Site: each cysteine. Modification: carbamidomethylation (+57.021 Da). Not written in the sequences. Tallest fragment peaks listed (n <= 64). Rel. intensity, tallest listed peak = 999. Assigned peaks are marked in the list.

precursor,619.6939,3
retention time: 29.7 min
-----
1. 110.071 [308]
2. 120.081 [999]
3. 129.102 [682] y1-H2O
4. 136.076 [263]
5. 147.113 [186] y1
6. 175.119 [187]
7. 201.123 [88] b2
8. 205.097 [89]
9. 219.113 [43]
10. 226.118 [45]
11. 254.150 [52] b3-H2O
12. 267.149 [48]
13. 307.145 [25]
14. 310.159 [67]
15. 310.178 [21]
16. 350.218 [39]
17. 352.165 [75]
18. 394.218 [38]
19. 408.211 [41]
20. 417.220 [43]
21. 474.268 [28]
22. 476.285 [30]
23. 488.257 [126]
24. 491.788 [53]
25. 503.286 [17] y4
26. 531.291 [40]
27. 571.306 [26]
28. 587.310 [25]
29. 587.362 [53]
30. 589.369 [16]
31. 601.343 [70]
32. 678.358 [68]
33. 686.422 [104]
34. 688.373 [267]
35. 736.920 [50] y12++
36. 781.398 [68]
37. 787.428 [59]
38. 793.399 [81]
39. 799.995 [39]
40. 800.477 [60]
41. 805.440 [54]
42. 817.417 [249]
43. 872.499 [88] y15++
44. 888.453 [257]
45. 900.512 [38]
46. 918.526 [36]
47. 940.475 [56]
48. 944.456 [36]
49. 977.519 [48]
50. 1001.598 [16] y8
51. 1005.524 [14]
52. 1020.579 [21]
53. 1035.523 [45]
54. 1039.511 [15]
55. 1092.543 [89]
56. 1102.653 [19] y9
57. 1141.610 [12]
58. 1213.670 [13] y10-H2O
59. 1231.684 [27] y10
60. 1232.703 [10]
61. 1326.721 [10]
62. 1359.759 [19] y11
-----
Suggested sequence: LSALLQETKELKNEIK (90%)
Mods: none
Molecular formula: C82H145N21O27
Theoretical neutral mass: 1856.0619 Da
Mass error: -1.1 ppm
Source protein: General vesicular transport factor p115 (USO1, O60763)
Measured neutral mass: 1856.060 Da

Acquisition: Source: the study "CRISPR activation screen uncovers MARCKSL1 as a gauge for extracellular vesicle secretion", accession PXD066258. The analysed material came from Homo sapiens. TurboID streptavidin pull-down gel bands; reduction, alkylation, in-gel trypsin digestion. The digest was prepared with trypsin. Fragmentation mode: HCD.